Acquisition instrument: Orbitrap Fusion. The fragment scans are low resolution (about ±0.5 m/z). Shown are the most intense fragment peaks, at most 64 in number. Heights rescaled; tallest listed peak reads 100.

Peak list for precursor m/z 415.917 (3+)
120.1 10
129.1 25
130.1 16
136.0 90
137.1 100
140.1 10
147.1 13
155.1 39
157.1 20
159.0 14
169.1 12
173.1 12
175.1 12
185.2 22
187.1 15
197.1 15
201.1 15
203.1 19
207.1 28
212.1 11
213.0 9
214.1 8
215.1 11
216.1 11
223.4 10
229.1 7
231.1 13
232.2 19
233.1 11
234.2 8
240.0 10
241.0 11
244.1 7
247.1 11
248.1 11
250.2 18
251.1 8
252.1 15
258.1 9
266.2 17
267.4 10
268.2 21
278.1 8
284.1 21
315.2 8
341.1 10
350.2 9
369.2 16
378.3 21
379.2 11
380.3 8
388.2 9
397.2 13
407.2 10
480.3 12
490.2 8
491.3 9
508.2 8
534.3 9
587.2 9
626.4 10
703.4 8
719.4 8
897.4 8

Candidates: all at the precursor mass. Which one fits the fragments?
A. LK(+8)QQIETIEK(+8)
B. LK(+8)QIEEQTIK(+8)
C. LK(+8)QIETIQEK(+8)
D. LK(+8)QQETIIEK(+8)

B.

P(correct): 99%
Labelled peaks: {"137.1": "y1-H2O", "155.1": "y1", "185.2": "y3++", "232.2": "b2-H2O", "250.2": "b2", "268.2": "y2", "350.2": "a3", "369.2": "y3", "378.3": "b3 or y6++", "480.3": "y4-NH3", "491.3": "b4", "626.4": "y5"}